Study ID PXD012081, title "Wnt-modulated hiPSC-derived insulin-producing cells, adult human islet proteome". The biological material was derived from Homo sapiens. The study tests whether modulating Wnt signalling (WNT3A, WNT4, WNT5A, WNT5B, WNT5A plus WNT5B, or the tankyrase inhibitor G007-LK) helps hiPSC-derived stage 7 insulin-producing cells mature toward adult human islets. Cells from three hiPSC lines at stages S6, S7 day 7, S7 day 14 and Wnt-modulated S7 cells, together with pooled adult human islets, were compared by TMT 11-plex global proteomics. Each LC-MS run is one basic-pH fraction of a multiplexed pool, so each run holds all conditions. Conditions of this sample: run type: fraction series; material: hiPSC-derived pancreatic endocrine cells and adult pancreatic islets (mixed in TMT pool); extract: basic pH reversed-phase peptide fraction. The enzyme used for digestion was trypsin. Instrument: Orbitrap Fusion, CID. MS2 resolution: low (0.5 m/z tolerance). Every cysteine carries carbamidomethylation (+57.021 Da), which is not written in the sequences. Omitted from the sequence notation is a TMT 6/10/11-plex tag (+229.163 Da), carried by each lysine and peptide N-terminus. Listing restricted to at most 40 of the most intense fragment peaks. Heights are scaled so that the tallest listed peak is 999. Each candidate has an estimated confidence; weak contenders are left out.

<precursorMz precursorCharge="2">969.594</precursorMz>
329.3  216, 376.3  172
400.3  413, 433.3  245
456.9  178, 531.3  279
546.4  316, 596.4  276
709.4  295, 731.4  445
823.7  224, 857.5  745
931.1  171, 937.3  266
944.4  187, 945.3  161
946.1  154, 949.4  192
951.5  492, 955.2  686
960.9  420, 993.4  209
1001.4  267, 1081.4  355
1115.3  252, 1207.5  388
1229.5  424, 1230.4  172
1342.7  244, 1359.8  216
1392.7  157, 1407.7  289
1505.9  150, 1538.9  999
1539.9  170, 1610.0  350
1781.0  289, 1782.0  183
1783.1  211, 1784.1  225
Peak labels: 329.3 -> b1, 376.3 -> y1, 400.3 -> b2, 433.3 -> y2, 546.4 -> y3, 596.4 -> b4, 709.4 -> b5, 823.7 -> b6, 857.5 -> y6, 937.3 -> b7, 944.4 -> y7, 960.9 -> p-H2O^2, 1001.4 -> y8, 1081.4 -> b9, 1229.5 -> y10, 1230.4 -> y10 M+1, 1342.7 -> y11, 1392.7 -> b12, 1505.9 -> b13, 1538.9 -> y13, 1539.9 -> y13 M+1, 1610.0 -> y14
Proposed sequence: VAPVINNGSPTILGK [0.99]
Cleavages seen: 11 of 14; Taxon: Homo sapiens; Residues the ladder does not order: P3-V4, P10-I12